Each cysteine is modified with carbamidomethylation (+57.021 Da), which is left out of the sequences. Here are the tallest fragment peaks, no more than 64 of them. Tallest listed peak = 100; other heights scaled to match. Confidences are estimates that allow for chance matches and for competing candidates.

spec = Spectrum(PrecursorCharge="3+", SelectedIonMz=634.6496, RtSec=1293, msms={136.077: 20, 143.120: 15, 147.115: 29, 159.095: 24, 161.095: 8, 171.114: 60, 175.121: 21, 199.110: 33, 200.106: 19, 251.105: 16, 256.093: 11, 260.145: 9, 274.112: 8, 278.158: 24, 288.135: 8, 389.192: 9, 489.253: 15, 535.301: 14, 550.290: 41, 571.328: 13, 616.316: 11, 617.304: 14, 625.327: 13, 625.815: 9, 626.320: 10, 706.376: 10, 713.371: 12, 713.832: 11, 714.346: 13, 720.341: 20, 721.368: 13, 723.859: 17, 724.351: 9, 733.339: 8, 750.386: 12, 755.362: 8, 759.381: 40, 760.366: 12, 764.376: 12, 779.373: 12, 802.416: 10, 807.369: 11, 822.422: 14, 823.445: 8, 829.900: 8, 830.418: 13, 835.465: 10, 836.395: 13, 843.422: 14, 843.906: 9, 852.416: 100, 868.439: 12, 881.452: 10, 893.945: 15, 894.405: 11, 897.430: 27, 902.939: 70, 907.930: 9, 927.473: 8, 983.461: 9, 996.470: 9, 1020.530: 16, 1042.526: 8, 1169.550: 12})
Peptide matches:
1) PTWALRPEDGEDKEMK 99%
Elemental formula: C82H128N22O28S | Calculated monoisotopic mass: 1900.8989 Da | Share of listed intensity explained: 46% | Bonds covered: 9 of 15 | From protein: Mitotic interactor and substrate of PLK1 (MISP, Q8IVT2) | Species: Homo sapiens
Interpreted peaks: 147.115 [y1], 278.158 [y2], 535.301 [y4], 779.373 [y6], 836.395 [y7], 723.859 [y12++], 759.381 [y13++], 852.416 [y14++], 902.939 [y15++], 199.110 [b2], 260.145 [y2-H2O], 389.192 [y3-H2O], 750.386 [y13-H2O++], 843.422 [y14-H2O++], 843.906 [y14-NH3++], 893.945 [y15-H2O++], 171.114 [a2], 159.095 [immonium W]

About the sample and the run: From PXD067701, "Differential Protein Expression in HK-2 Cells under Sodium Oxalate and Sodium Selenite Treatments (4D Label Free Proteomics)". The sample originates from Homo sapiens. Conditions of this sample: strain: HK-2; material: cells. enzyme=trypsin. Recorded with HCD fragmentation (instrument: Q Exactive).